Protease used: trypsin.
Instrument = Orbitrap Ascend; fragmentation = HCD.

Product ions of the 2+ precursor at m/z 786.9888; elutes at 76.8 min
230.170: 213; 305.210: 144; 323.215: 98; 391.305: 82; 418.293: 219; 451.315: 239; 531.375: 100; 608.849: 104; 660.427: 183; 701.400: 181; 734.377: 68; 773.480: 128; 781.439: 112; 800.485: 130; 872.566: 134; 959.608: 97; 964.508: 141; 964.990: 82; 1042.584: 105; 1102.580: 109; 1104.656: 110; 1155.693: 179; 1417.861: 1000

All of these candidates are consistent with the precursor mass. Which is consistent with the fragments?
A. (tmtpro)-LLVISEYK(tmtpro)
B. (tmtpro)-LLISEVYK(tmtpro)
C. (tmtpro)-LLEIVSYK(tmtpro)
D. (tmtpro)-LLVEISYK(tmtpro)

Selected: C, (tmtpro)-LLEIVSYK(tmtpro).

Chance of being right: 0.99
Assigned peaks:
y1: 451.315
y3: 701.400
y4: 800.485
y6: 1042.584
y7: 1155.693
b1: 418.293
b2: 531.375
b3: 660.427
b5: 872.566
b6: 959.608
b7-H2O: 1104.656
tag ion: 305.210